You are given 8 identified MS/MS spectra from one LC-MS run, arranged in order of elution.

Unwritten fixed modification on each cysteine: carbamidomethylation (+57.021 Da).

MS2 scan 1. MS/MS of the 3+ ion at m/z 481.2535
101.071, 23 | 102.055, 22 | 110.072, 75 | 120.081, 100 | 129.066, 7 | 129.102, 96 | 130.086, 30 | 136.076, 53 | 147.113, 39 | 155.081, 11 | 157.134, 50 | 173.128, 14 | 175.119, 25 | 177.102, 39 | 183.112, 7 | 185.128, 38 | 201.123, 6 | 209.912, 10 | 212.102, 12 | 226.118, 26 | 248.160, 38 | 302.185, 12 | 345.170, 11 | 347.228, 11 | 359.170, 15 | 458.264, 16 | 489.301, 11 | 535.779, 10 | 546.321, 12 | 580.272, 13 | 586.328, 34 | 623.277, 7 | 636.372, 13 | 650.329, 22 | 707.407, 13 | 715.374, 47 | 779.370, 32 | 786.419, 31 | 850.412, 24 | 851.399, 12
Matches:
1. ENKPEHAFLQTK, 99%
Error: +1.8 ppm; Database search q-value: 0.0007; Protein match: Clathrin heavy chain (CHC, B7G4Y3); Stretches of unproven order: E1-K3, P4-H6, L9-Q10
Annotation: 101.071 (Imm-Q) | 102.055 (a1) | 110.072 (Imm-H) | 120.081 (Imm-F) | 129.102 (y1-18) | 130.086 (y1-17) | 147.113 (y1) | 226.118 (b4-18^2+) | 248.160 (y2) | 359.170 (b6-18^2+) | 489.301 (y4) | 535.779 (y9^2+) | 580.272 (b5-18) | 636.372 (y5) | 707.407 (y6)

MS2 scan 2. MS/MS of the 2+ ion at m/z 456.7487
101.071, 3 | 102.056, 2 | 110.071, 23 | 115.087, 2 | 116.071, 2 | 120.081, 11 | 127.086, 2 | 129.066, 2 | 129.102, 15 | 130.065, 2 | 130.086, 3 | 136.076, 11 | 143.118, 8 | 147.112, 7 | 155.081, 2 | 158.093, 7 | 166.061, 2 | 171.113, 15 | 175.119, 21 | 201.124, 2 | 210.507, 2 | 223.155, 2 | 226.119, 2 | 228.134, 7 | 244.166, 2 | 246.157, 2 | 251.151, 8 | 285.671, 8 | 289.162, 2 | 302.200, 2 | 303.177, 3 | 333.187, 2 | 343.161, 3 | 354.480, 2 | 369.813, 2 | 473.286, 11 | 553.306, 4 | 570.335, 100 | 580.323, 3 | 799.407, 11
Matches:
1. LGGDPGIQR, 99%
Error: +0.4 ppm; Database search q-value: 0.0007; Protein match: GST C-terminal domain-containing protein (PTTT1_LOCUS8794, A0A8J9X1F6); Stretches of unproven order: G6-I7
Annotation: 101.071 (Imm-Q) | 127.086 (int. PG-28) | 143.118 (a2) | 155.081 (int. PG) | 158.093 (y1-17) | 171.113 (b2) | 175.119 (y1) | 228.134 (b3) | 285.671 (y5^2+) | 303.177 (y2) | 343.161 (b4) | 473.286 (y4) | 553.306 (y5-17) | 570.335 (y5) | 799.407 (y8)

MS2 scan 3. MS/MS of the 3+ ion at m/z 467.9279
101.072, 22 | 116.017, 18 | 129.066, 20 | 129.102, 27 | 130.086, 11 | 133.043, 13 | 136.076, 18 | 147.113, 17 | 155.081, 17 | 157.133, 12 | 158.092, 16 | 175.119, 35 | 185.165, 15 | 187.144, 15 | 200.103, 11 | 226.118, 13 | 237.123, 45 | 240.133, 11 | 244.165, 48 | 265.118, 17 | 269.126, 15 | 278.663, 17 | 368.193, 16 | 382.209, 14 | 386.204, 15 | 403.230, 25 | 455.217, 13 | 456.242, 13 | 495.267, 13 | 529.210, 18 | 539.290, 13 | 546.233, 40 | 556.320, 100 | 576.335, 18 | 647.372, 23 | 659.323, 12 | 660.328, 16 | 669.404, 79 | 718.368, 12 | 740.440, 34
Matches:
1. GAAAAATAAVAGTATVK, 90%
Error: -0.3 ppm; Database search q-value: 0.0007; Protein match: Methyltransferase type 11 domain-containing protein (PTTT1_LOCUS43532, A0A8J9TKD3); Stretches of unproven order: G1-A2, A4-V10, G12-V16
Annotation: 101.072 (a2) | 129.066 (b2) | 129.102 (y1-18) | 130.086 (y1-17) | 147.113 (y1) | 200.103 (b3) | 576.335 (y6) | 647.372 (y7)

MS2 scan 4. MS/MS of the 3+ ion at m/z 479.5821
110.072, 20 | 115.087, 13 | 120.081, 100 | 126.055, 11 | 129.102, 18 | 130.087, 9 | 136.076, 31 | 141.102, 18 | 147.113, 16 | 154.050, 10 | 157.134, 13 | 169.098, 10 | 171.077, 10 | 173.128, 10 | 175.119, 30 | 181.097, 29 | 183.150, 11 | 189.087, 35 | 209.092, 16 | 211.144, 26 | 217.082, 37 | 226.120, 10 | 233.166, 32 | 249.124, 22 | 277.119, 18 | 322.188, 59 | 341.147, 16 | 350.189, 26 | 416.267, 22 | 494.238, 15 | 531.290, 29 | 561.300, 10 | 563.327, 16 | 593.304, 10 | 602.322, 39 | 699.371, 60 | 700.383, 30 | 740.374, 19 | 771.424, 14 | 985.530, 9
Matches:
1. EPPQDVAHLQFR, 99%
Error: +2.5 ppm; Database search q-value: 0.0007; Protein match: Uncharacterized protein (PHATRDRAFT_35224, B7FXX0); Stretches of unproven order: E1-Q4, D5-V6, L9-Q10
Annotation: 110.072 (Imm-H) | 120.081 (Imm-F) | 175.119 (y1) | 209.092 (b2-18) | 322.188 (y2) | 341.147 (int. PQD) | 563.327 (y4) | 700.383 (y5) | 771.424 (y6) | 985.530 (y8)

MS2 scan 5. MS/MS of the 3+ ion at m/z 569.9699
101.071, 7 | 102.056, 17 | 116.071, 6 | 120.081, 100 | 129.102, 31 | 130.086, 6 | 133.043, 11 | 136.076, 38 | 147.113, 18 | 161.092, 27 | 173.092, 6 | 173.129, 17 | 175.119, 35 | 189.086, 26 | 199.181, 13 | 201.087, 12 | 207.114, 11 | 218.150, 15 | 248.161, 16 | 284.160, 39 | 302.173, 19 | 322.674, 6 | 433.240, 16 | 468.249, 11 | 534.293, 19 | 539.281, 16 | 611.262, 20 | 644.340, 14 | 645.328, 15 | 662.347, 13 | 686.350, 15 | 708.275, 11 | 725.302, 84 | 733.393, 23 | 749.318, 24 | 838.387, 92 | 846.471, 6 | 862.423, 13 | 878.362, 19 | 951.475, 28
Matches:
1. KADFVTALAEQTGQTK, 90%
Error: +2.3 ppm; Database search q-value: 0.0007; Protein match: Uncharacterized protein (PTTT1_LOCUS31731, A0A8J9T6X2); Stretches of unproven order: K1-T6, A9-Q11, G13-Q14
Annotation: 101.071 (Imm-Q) | 102.056 (Imm-E) | 116.071 (y2-17^2+) | 120.081 (Imm-F) | 129.102 (y1-18) | 130.086 (y1-17) | 147.113 (y1) | 248.161 (y2) | 322.674 (b6-18^2+) | 433.240 (y4) | 534.293 (y5) | 644.340 (b6-18) | 645.328 (b6-17) | 662.347 (b6) | 733.393 (b7) | 846.471 (b8) | 862.423 (y8)

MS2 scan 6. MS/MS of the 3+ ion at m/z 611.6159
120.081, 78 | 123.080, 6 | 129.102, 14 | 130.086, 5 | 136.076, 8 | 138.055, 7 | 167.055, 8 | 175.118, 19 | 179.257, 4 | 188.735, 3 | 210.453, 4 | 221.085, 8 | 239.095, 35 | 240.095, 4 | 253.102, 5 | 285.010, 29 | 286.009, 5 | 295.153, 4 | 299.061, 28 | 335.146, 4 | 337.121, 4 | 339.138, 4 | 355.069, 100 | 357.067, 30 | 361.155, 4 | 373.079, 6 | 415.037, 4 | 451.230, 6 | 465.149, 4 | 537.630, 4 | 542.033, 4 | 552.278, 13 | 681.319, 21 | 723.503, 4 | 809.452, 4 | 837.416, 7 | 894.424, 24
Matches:
1. VGCM[Oxidation]VGTAFGGVETFER, 90%
Error: +1.4 ppm; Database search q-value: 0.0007; Protein match: Nodulation protein E (KASII, A0A1P8BJW1); Stretches of unproven order: V1-F9, G11-V12, F15-E16
Annotation: 120.081 (Imm-F) | 129.102 (a2) | 175.118 (y1) | 451.230 (y3) | 552.278 (y4) | 681.319 (y5) | 837.416 (y7) | 894.424 (y8)

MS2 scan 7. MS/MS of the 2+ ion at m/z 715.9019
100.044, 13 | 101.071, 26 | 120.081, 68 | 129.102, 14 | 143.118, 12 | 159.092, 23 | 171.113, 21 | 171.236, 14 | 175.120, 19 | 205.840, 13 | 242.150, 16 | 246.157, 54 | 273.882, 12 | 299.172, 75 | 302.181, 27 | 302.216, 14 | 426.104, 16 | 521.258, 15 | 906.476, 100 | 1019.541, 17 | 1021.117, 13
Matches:
1. AVQLLPTYLADAR, 99%
Error: -2.6 ppm; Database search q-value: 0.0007; Protein match: Aminotransferase class I/classII large domain-containing protein (PTTT1_LOCUS54659, A0A8J9T849); Stretches of unproven order: A1-V2, P6-D11
Annotation: 101.071 (Imm-Q) | 143.118 (a2) | 171.113 (b2) | 175.120 (y1) | 242.150 (int. QL) | 246.157 (y2) | 299.172 (b3) | 906.476 (y8)

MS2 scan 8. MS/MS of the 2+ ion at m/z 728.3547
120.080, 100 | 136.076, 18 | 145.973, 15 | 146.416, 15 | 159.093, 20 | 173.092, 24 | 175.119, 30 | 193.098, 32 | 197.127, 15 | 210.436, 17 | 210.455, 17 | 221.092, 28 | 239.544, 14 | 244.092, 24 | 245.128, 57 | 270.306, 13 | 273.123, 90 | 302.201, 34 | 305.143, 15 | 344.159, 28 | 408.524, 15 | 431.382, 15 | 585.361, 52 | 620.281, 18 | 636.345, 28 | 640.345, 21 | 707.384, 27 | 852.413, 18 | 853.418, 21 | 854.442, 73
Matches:
1. ATDQWFASVAGFR, 90%
Error: +0.4 ppm; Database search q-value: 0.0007; Protein match: isoleucine--tRNA ligase (PHATRDRAFT_17198, B7FRF4); Stretches of unproven order: A1-T2, D3-F6, S8-F12
Annotation: 120.080 (Imm-F) | 159.093 (Imm-W) | 173.092 (b2) | 175.119 (y1) | 636.345 (y6) | 707.384 (y7)

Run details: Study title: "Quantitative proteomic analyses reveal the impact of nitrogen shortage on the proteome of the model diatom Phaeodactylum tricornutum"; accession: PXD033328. Organism: Phaeodactylum tricornutum. Sample details: strain: Pt1 CCMP2561; material: cells; time: 7 days. Protein cleavage by trypsin. Mass spectrometer: Q Exactive HF. Fragmentation method: HCD.